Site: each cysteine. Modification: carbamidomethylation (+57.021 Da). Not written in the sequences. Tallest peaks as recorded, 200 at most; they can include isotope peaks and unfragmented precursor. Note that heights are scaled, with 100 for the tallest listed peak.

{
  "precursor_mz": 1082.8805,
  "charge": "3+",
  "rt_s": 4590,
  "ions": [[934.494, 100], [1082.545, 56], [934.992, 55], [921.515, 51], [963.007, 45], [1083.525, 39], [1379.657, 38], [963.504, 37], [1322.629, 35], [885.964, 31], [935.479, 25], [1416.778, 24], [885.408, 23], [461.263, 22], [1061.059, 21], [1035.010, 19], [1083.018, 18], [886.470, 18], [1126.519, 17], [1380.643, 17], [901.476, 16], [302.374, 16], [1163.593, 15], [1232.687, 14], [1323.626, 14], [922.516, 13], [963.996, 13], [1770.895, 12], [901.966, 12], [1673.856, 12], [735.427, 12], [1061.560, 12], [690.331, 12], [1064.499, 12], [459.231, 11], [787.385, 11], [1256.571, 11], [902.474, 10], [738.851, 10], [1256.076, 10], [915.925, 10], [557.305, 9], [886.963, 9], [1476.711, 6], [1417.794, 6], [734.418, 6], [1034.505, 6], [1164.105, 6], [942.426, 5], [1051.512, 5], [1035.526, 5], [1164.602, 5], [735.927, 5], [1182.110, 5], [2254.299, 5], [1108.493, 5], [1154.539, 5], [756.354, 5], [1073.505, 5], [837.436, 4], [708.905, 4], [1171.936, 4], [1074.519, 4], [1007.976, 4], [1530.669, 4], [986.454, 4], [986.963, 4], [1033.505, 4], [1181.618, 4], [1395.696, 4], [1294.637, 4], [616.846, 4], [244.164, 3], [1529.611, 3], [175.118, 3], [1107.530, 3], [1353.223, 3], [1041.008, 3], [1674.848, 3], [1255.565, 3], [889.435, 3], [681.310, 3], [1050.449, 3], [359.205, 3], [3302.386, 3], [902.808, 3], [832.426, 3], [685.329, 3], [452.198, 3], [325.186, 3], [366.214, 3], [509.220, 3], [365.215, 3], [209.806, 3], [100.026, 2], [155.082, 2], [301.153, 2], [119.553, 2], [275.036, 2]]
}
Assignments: 175.12 y1 +R, 359.21 y3 +PS, 557.31 y5 +PT, 921.52 y9, 461.26 y9++, 1232.69 y12 +PTI, 616.85 y12++, 1416.78 y14 +PS, 708.91 y14++, 1673.86 y16 +PC, 837.44 y16++, 1770.90 y17 +P, 885.96 y17++, 934.49 y18++ +P, 963.01 y19++ +G, 1061.06 y21++ +PV, 1181.62 y24++ +GPS, 459.23 b5, 685.33 b7 +PE, 756.35 b8 +A, 885.41 b9 +E, 942.43 b10 +G, 1126.52 b12 +PS, 1322.63 b14 +PV, 1379.66 b15 +G, 690.33 b15++, 1476.71 b16 +P, 738.85 b16++, 787.39 b17++ +P, 915.93 b19++ +PC, 1007.98 b21++ +PS, 1108.49 b12-H2O, 1154.54 b24-H2O++, 1294.64 a14, 155.08 int GP, 452.20 int PPPC, 886.47 y17++ isotope, 922.52 y9 isotope, 934.99 y18++ isotope, 963.50 y19++ isotope, 1061.56 y21++ isotope, 1182.11 y24++ isotope, 1323.63 b14 isotope, 1674.85 y16 isotope
Call: RGSGTPEAEGPSPVGPPPCPSPTIPGPLPTPSR [0.99]
Modifications: only the fixed ones
Calculated mass: 3245.6139 Da
Matched intensity: 62%
Cleavages seen: 16 of 32
Protein match: Calcium/calmodulin-dependent protein kinase type II subunit beta (CAMK2B, Q13554)
Protein positions: 502-534
Species: Homo sapiens
Precursor neutral mass: 3245.620 Da
Order not shown by the fragments: R1-T5, P6-E7, P11-S12, P13-V14, P18-C19, P20-S21, P22-I24, P25-L28, P29-T30, P31-S32

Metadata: This sample is of Homo sapiens origin. Experimental condition: material: cultured breast cancer cells; fraction: 01. Digestion enzyme: trypsin. Fragmentation type: HCD.